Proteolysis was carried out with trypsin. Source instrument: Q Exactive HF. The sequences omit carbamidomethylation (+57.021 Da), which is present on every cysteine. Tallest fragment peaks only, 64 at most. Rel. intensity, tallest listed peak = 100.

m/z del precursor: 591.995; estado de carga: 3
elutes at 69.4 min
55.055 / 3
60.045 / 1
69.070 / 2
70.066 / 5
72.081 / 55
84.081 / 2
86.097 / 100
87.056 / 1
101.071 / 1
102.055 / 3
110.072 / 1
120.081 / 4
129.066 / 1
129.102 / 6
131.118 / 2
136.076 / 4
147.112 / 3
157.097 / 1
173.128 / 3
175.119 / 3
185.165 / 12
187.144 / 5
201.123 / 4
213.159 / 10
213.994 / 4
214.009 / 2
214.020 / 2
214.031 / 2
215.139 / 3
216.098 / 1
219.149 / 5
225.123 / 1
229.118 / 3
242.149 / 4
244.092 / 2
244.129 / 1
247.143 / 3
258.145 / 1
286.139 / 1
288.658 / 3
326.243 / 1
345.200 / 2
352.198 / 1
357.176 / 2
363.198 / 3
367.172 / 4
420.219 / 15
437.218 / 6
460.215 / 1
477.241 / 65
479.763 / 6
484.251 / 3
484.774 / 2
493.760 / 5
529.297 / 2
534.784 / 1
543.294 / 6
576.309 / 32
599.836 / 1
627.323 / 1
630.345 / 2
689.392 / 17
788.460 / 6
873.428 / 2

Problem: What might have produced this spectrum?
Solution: IDKSSVNEIVLVGGSTR [confident]

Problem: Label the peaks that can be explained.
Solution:
- 60.045: Imm-S
- 72.081: Imm-V
- 84.081: Imm-K-NH3
- 86.097: Imm-L/I
- 87.056: Imm-N
- 102.055: Imm-E
- 129.102: int. VG-CO
- 157.097: int. VG
- 175.119: y1
- 185.165: int. IV-CO
- 201.123: a2
- 213.159: int. IV
- 216.098: int. NE-CO
- 229.118: b2
- 244.092: int. NE
- 244.129: int. DK
- 288.658: y6++
- 326.243: int. IVL
- 345.200: y7++
- 357.176: int. NEI
- 363.198: y3
- 420.219: y4
- 437.218: b8++
- 460.215: y5-NH3
- 477.241: y5
- 493.760: b9++
- 534.784: b10-NH3++
- 543.294: b10++
- 576.309: y6
- 599.836: b11++
- 630.345: b6
- 689.392: y7
- 788.460: y8
- 873.428: b8

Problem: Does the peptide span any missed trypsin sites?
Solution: 1, C-terminal to K3.

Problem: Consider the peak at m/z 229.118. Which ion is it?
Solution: mz=229.118; ion=b2; description=the first 2 residues (ID), charge 1+

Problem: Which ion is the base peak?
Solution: That peak, m/z 86.097, is Imm-L/I: the immonium ion of leucine or isoleucine.